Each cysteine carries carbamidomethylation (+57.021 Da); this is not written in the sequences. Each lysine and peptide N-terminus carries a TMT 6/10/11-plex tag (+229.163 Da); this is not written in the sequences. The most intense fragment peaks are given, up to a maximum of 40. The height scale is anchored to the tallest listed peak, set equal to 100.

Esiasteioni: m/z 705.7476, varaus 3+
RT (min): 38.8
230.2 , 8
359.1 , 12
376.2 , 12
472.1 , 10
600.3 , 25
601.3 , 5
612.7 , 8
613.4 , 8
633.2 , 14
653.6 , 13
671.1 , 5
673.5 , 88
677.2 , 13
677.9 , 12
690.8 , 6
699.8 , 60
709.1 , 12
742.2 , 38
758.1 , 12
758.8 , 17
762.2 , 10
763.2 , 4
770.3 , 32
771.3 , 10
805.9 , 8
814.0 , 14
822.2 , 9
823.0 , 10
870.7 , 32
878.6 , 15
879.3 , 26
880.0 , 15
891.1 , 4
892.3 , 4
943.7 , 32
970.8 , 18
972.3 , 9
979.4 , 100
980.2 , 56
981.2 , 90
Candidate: ELQVAPKEEQEK
Confidence: firm
PTMs: only the fixed ones | Precursor error: +0.9 ppm | Backbone bonds with an ion: 10 of 11 | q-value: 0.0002 | Protein match: Synaptotagmin-5 (Syt5, Q9R0N5) | Species: Mus musculus | Neutral mass: 2114.221 Da | Stretches of unproven order: P6-K7
Interpreted peaks: y7²⁺ 673.5, precursor-H2O³⁺ 699.8, b9²⁺ 742.2, b5 770.3, b11²⁺ 870.7, y11²⁺ 879.3, b3 600.3, y9²⁺ 758.8, y3 633.2, b8²⁺ 677.2, y8²⁺ 709.1, y1 376.2, b1 359.1, b2 472.1, b5 iso1 771.3, y4 762.2, y10²⁺ 822.2, b10²⁺ 805.9, b7²⁺ 612.7, b3 iso1 601.3, y4 iso1 763.2, y5 891.1

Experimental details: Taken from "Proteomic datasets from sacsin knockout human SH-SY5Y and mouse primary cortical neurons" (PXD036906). Sample source (organism): Mus musculus. Digested with trypsin. The experiment used CID for fragmentation. Expect fragment mass errors of up to 0.5 m/z.